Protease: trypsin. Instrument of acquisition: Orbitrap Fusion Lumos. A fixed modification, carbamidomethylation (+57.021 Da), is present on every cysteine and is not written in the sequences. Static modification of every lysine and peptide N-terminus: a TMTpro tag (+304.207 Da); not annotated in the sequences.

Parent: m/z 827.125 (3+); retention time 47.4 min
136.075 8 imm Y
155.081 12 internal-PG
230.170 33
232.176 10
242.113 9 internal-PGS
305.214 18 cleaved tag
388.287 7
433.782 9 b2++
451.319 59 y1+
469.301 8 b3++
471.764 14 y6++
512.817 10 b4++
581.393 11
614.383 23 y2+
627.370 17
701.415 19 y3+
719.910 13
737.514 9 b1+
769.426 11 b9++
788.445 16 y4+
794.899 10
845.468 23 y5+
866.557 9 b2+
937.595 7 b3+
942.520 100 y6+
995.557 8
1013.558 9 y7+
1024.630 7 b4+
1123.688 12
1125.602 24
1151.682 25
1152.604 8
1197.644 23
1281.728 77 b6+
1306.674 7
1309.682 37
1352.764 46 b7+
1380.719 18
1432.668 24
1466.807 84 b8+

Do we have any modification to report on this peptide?
The answer is no.

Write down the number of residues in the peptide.
Its length is 15 residues.

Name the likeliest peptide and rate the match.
{"KEASQEANAPGSSYK": "99%"}

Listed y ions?
y1, y2, y3, y4, y5, y6 and y7.

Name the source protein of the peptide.
Probable RNA-binding protein 19 (Rbm19, Q8R3C6), residues 480 to 494.

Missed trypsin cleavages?
1, located after K1.

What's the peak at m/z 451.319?
The peak at m/z 451.319 is assigned to y1+, which represents the last residue (K), charge 1+.